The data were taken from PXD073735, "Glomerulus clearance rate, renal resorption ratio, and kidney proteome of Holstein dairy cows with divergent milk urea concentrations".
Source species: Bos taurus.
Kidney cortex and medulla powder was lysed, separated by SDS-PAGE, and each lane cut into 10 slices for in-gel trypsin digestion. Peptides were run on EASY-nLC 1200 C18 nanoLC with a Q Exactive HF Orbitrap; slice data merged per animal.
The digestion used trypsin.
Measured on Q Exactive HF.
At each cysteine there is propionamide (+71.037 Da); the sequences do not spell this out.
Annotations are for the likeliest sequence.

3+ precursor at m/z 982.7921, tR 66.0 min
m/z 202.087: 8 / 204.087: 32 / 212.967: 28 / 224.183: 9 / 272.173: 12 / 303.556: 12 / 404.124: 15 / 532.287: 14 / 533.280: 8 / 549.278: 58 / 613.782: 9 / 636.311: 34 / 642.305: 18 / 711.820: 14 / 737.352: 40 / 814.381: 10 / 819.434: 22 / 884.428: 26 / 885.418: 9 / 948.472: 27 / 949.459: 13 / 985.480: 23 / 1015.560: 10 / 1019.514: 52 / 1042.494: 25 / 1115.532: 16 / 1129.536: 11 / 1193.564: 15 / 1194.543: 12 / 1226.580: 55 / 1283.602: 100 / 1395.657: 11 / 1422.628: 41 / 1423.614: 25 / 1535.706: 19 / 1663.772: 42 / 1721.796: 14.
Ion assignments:
1283.602  y12
549.278  y4
1226.580  y11
1019.514  b9
1663.772  b15
1422.628  b13
737.352  y6
636.311  y5
948.472  b8
884.428  y7
1042.494  y9
985.480  y8
819.434  b7
1535.706  b14
642.305  y12(2+)
1193.564  b10
404.124  int(CGGD)
532.287  b4
711.820  b13(2+)
1129.536  y10
Proposed sequence: LRFDSSLEACGGDLQGPSGTFTSPNYR, probability 99%
Calculated mass: 2945.3614 Da | Precursor error: -2.3 ppm | Cleavages seen: 16 of 26 | Protein: Cubilin (CUBN, F1MKV7) | Protein positions: 2440-2466 | Species: Bos taurus | Neutral mass: 2945.354 Da | Residues whose order the peaks leave open: L1-D4, S5-L7, G11-D13, P24-R27